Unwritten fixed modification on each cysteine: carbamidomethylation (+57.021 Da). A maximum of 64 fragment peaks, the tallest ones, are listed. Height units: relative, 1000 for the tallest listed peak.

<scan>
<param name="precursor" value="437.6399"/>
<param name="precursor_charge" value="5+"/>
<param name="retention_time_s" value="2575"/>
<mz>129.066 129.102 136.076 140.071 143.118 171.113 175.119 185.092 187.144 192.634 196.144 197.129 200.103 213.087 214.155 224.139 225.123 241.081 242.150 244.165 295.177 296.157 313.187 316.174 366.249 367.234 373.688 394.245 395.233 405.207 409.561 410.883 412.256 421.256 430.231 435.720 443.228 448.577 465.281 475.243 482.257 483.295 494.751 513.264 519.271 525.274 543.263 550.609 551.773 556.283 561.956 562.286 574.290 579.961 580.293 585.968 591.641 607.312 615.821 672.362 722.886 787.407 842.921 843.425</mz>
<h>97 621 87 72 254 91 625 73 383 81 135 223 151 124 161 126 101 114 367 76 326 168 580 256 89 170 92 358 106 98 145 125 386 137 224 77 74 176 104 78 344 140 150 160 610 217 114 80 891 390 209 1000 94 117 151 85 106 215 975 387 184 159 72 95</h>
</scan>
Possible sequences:
1. QLAVAQQ[Deamidated]TLKNELDRYHR - 75%
2. QLAVAQQTLKNELDRYHR at M+1 - 20%
Either deamidation, or the instrument picked a heavier isotope.
Protein: Filensin (BFSP1, Q12934); Residues: 294-311; Precursor neutral mass: 2183.163 Da
Ion assignments (top candidate): 615.82 (y9^2); 551.77 (y8^2); 175.12 (y1); 313.19 (b3); 672.36 (y10^2); 412.26 (b4); 242.15 (b2); 394.25 (b4-18); 482.26 (y11^3); 295.18 (b3-18); 316.17 (y4^2); 143.12 (int. AV-28); 430.23 (y6^2); 525.27 (y12^3); 607.31 (y9-17^2); 722.89 (y11^2); 448.58 (y10^3); 296.16 (b3-17); 214.16 (a2); 787.41 (y12^2); 200.10 (int. AQ); 494.75 (y7^2); 483.30 (b5); 224.14 (b2-18); 410.88 (y9^3); 543.26 (y8-17^2); 591.64 (y14^3); 395.23 (b4-17); 465.28 (b5-18); 225.12 (b2-17); 843.43 (y13-17^2 M+1); 373.69 (y5^2); 171.11 (int. AV); 136.08 (Imm-Y); 475.24 (y3); 842.92 (y13-17^2)

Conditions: The sample was taken from Homo sapiens. Recorded for this sample: material: lens fiber cells; extract: urea-insoluble fraction; lens region: cortex. Protease used: trypsin. Instrument = Q Exactive; fragmentation = HCD.